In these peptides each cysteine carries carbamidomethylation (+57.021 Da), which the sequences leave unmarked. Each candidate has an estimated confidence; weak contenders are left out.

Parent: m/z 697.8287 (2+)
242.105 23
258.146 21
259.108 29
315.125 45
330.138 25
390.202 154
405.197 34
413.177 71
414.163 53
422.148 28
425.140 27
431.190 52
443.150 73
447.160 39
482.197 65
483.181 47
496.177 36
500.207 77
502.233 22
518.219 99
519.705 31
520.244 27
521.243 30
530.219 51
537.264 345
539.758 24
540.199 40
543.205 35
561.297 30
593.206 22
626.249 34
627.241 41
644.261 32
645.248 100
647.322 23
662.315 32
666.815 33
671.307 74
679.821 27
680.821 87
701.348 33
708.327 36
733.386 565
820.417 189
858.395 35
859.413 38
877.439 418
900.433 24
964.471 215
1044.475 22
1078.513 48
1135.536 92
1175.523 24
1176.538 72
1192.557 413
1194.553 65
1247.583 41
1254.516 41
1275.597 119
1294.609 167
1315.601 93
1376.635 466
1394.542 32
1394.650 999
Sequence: TTGGNSGSPVFNEK (confidence 0.99)
Modifications: none
Molecular formula: C58H91N17O23
Theoretical neutral mass: 1393.6474 Da
Precursor error: -3.2 ppm
Cleavages seen: 9 of 13
From protein: Glutamyl endopeptidase (sspA, P0C1U8)
Taxon: Staphylococcus aureus
Residues whose order the peaks leave open: P9-V10, N12-K14
Labelled peaks: parent at 1394.650, y6 at 733.386, y8 at 877.439, y12 at 1192.557, y4 at 537.264, y9 at 964.471, y7 at 820.417, y3 at 390.202, y13-H2O at 1275.597, b8-NH3 at 645.248, b6 at 518.219, y11 at 1135.536, b6-H2O at 500.207, b5-H2O at 413.177, b5-NH3 at 414.163, b5 at 431.190, y10 at 1078.513, b10 at 858.395, b8-H2O at 644.261, y4-NH3 at 520.244, internal-TGGN at 330.138, y10^2 at 539.758, y12-NH3 at 1175.523, y2-H2O at 258.146

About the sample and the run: The sample was obtained from Rattus norvegicus. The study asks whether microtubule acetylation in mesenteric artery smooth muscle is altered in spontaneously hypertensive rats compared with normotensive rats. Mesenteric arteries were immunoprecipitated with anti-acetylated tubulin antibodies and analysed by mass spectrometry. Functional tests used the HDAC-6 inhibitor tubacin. Mesenteric arteries (100 µg) immunoprecipitated with anti-acetylated tubulin antibodies, eluted, modified FASP, trypsin plus Glu-C digestion, STAGE-tip cleanup; timsTOF Pro LC-MS/MS. Recorded for this sample: material: mesenteric artery; extract: anti-acetylated tubulin immunoprecipitation, trypsin and Glu-C digest. Protein digestion was performed with trypsin. MS instrument: timsTOF Pro. Note that fragments of known charge are reported as if singly charged.